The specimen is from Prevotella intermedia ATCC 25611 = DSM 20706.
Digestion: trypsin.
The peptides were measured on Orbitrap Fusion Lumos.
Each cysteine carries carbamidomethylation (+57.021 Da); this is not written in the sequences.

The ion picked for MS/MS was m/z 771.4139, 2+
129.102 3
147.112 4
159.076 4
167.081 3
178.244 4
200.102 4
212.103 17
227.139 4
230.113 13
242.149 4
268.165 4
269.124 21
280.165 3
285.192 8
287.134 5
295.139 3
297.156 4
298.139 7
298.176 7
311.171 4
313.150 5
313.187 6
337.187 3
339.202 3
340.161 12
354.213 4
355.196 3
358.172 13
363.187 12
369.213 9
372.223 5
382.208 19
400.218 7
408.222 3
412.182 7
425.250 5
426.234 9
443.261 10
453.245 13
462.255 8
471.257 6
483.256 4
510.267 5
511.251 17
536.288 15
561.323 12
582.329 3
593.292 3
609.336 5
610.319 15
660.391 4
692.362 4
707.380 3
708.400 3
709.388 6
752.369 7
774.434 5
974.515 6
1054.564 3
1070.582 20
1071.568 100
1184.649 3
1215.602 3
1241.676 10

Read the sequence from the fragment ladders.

Precursor (2+) at m/z 771.4139: neutral mass 1540.813 Da.

Reading the y ions from the C-terminus, with water plus a proton (19.018) as the start:
y1 147.112: +128.094 = K
y3 363.187: +216.075 = a gap consistent with D + T, or E + S
y4 462.255: +99.068 = V
y5 561.323: +99.068 = V
y6 660.391: +99.068 = V
y7 774.434: +114.043 = N
y9 974.515: +200.081 = a gap consistent with A + E
y10 1071.568: +97.053 = P
y11 1184.649: +113.081 = L/I
y12 1241.676: +57.027 = G
End of the y ladder to MH+: 300.14 = an open gap

From a start of one proton (1.007), the b ions read from the N-terminal end:
b2 159.076: +158.069 = a gap consistent with A + S, or G + T
b3 230.113: +71.037 = A
b 358.172: +128.059 = a gap consistent with Q, or A + G
b 471.257: +113.085 = L/I

Joining the ladders at b 230.113 and y 1241.676: 71.04 = A

What the steps support is (158.069 Da)AAGLP(200.081 Da)NVVV(216.075 Da)K; they leave the rest open. Any L could be I.

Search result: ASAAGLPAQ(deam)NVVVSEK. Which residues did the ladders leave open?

158.069 = AS (calculated 158.069)
200.081 = AQ(deam) (calculated 200.080)
216.075 = SE (calculated 216.075)
Its calculated mass is 1540.810 Da, and the precursor gives 1540.813.

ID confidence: high
Close rivals: ASAAGLPAQN(deam)VVVSEK, very low
Peaks accounted for under the best match: 147.112 y1+ | 363.187 y3+ | 462.255 y4+ | 561.323 y5+ | 660.391 y6+ | 774.434 y7+ | 974.515 y9+ | 1071.568 y10+ | 536.288 y10++ | 1184.649 y11+ | 1241.676 y12+ | 159.076 b2+ | 230.113 b3+ | 358.172 b5+ | 471.257 b6+ | 129.102 y1-H2O+ | 212.103 b3-H2O+ | 340.161 b5-H2O+ | 453.245 b6-H2O+ | 443.261 a6+ | 200.102 int(AAG) | 242.149 int(AGL) | 268.165 int(GLP) | 287.134 int(SAAG) | 298.139 int(PAQ(deam)) | 313.187 int(NVV) | 339.202 int(AGLP) | 412.182 int(PAQ(deam)N) | 511.251 int(PAQ(deam)NV) | 610.319 int(PAQ(deam)NVV)